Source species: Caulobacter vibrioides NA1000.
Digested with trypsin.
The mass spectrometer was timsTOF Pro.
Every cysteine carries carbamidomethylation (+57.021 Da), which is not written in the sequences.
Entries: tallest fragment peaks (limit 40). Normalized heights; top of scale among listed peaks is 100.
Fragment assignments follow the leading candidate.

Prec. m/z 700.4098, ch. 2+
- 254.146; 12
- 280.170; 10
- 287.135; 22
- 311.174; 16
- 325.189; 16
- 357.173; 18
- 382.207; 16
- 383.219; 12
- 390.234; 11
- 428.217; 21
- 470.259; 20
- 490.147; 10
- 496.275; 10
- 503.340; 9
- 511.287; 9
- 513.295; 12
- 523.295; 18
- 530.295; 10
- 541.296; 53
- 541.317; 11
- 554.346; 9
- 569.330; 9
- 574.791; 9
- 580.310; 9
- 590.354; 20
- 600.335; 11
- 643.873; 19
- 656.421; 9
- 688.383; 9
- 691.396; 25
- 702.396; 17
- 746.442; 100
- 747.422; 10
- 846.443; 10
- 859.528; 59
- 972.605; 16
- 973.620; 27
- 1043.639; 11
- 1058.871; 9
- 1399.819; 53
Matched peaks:
mz,ion
390.234,y4
590.354,y6
746.442,y8
859.528,y9
972.605,y10
1043.639,y11
643.873,y14++
357.173,b4
428.217,b5
541.296,b6
523.295,b6-H2O
691.396,parent-H2O++
1399.819,parent
Peptide call: LGAN[+0.9840]AILGVSLATAK
Certainty: probable, 95%
Calculated monoisotopic mass: 1398.8082 Da
Protein's organism: Caulobacter vibrioides
Precursor neutral mass: 1398.805 Da
Order taken from the database: G2-N4, G8-V9, S10-L11, A12-K15